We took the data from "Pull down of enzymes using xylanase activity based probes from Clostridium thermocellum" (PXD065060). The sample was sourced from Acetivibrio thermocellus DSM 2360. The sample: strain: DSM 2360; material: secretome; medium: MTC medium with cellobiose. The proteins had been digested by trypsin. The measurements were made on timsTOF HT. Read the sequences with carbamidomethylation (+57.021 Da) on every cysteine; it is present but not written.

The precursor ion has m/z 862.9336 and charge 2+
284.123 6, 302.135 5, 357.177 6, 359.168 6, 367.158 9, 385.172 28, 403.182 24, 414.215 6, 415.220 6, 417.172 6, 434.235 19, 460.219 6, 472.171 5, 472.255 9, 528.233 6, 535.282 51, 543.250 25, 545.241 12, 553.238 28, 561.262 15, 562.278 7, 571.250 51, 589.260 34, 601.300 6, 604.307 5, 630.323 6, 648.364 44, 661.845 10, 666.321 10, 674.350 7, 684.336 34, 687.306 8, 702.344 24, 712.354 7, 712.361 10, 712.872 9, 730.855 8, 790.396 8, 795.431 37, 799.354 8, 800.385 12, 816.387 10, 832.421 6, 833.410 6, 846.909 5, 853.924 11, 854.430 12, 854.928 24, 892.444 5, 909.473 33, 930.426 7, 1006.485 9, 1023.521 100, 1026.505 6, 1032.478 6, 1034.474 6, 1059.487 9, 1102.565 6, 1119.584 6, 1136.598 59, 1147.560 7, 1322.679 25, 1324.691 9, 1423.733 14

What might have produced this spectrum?
1) ETATWINNFLTGTTR: 99%

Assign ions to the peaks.
b3-H2O (284.12), b3 (302.14), int. ATW (359.17), b4-H2O (385.17), b4 (403.18), int. WIN (414.22), y4 (434.24), int. TATW (460.22), int. ATWI (472.26), y5 (535.28), a5 (561.26), b5-H2O (571.25), b5 (589.26), y6 (648.36), y11^2+ (661.85), a6 (674.35), b6-H2O (684.34), b6 (702.34), y12^2+ (712.36), y7 (795.43), b7-NH3 (799.35), b7 (816.39), precursor-H2O^2+ (853.92), precursor-NH3^2+ (854.43), precursor-NH3^2+ isotope (854.93), y8-NH3 (892.44), y8 (909.47), b8 (930.43), y9-NH3 (1006.49), y9 (1023.52), b9-H2O (1059.49), y10-NH3 (1119.58), y10 (1136.60), y11 (1322.68), y12 (1423.73)